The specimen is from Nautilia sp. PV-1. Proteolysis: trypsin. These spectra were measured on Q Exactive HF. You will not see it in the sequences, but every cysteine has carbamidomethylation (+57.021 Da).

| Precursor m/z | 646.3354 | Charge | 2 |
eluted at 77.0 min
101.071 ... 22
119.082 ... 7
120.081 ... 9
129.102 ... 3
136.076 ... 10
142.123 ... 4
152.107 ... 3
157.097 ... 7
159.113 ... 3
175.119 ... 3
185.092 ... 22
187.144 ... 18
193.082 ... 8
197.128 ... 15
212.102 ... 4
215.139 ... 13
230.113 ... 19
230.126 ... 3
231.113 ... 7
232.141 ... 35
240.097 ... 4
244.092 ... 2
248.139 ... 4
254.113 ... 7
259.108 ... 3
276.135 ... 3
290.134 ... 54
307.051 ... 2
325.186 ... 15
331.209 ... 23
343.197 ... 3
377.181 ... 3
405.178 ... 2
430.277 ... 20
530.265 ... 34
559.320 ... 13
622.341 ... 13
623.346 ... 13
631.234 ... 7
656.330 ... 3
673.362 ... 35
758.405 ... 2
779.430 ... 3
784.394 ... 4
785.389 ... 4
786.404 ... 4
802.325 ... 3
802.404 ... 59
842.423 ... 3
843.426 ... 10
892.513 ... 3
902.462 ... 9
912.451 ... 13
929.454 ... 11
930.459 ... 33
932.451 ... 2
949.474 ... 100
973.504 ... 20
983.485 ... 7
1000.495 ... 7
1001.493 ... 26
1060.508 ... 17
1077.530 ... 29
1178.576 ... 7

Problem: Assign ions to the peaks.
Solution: 101.071 imm Q, 120.081 imm F, 129.102 internal VG-CO, 157.097 internal VG, 175.119 y1, 187.144 a2, 197.128 b2-H2O, 212.102 internal TQ-H2O, 215.139 b2, 230.113 internal TQ, 232.141 y2, 244.092 internal EN, 248.139 internal QF-CO, 276.135 internal QF, 325.186 b3-H2O, 331.209 y3, 343.197 b3, 377.181 internal TQF, 405.178 internal QFE, 430.277 y4, 530.265 y9-H2O++, 559.320 y5, 656.330 y6-NH3, 673.362 y6, 784.394 y7-H2O, 802.404 y7, 932.451 y8-NH3, 949.474 y8, 1060.508 y9-NH3, 1077.530 y9, 1178.576 y10

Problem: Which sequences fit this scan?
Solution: LTQFENEVVGR [99%]